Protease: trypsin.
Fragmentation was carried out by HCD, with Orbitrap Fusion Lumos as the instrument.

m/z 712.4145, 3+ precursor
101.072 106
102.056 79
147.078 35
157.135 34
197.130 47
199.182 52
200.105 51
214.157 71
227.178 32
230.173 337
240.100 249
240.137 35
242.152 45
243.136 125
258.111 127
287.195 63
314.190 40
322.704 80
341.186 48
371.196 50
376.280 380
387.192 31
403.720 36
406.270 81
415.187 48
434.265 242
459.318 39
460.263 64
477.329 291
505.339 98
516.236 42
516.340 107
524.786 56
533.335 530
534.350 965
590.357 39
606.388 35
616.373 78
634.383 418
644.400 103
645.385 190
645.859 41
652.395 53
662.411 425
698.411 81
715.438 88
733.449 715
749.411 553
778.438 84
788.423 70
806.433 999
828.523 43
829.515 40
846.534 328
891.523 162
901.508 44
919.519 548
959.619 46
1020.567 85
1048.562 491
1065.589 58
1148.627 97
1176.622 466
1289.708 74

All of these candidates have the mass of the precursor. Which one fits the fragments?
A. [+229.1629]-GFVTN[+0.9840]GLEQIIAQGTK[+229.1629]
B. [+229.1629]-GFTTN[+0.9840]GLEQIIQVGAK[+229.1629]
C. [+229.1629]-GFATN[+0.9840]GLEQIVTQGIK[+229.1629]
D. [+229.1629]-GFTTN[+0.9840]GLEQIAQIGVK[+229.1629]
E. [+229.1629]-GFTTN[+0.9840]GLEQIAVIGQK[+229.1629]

It's A: [+229.1629]-GFVTN[+0.9840]GLEQIIAQGTK[+229.1629]. Ion matches (b and y): 17 for A, 3 for B, 3 for C, 3 for D and 3 for E.

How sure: 0.99
Peak identities:
ion	m/z
immonium Q	101.072
immonium E	102.056
internal-II-28	199.182
internal-AQ	200.105
internal-QI-28	214.157
internal-II	227.178
tag ion	230.173
internal-EQ-18	240.100
internal-QI	242.152
internal-LE	243.136
internal-EQ	258.111
b1	287.195
y4-18^2	322.704
internal-LEQ	371.196
y1	376.280
internal-TN[+0.9840]GL	387.192
a2	406.270
internal-N[+0.9840]GLE	415.187
b2	434.265
y2-18	459.318
y2	477.329
a3	505.339
y3-18	516.340
b3	533.335
y3	534.350
a4	606.388
b4-18	616.373
b4	634.383
y4-18	644.400
y4-17	645.385
y4	662.411
y5-18	715.438
y5	733.449
b5	749.411
a6	778.438
b6-18	788.423
b6	806.433
y6-18	828.523
y6-17	829.515
y6	846.534
a7	891.523
b7-18	901.508
b7	919.519
y7	959.619
a8	1020.567
b8	1048.562
a9	1148.627
b9	1176.622
b10	1289.708